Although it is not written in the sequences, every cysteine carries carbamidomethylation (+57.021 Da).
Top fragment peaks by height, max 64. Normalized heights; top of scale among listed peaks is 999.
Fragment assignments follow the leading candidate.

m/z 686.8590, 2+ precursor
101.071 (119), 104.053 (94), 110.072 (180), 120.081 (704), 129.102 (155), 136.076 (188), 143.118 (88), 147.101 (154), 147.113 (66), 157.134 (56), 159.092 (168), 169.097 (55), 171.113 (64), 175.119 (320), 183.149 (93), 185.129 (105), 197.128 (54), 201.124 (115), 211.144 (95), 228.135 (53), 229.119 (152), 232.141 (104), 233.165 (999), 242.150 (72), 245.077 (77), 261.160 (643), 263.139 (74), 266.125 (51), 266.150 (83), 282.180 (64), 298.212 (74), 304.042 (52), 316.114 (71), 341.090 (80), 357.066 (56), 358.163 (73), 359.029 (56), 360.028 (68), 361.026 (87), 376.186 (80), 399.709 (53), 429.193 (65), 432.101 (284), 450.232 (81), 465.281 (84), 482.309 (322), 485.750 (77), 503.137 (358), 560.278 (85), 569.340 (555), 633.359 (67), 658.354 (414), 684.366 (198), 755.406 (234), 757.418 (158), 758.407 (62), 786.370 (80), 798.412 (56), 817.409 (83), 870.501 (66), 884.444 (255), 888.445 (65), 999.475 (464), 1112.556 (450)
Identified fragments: 233.165 a2, 120.081 imm. F, 261.160 b2, 569.340 y5, 999.475 y9, 1112.556 y10, 482.309 y4, 175.119 y1, 884.444 y8, 755.406 y7, 684.366 y6, 229.119 internal-LD, 201.124 internal-LD-28, 211.144 internal-PL, 183.149 internal-PL-28, 465.281 y4-17, 376.186 internal-FLD, 786.370 b7-18, 245.077 internal-DE, 358.163 internal-LDE, 316.114 internal-DEA
ID: LFLDEADSPPLR 99%
Share of listed intensity explained: 57%
Backbone bonds with an ion: 8 of 11
Taxon: Chlamydomonas reinhardtii
Observed mass: 1371.703 Da

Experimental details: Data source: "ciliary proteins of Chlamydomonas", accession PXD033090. The specimen is from Chlamydomonas reinhardtii. Sample details: strain: 21gr (CC-1690, mt+); genotype: wild type; material: cilia. Proteins were subjected to digestion with trypsin. The instrument was Q Exactive HF, and the fragmentation method was HCD.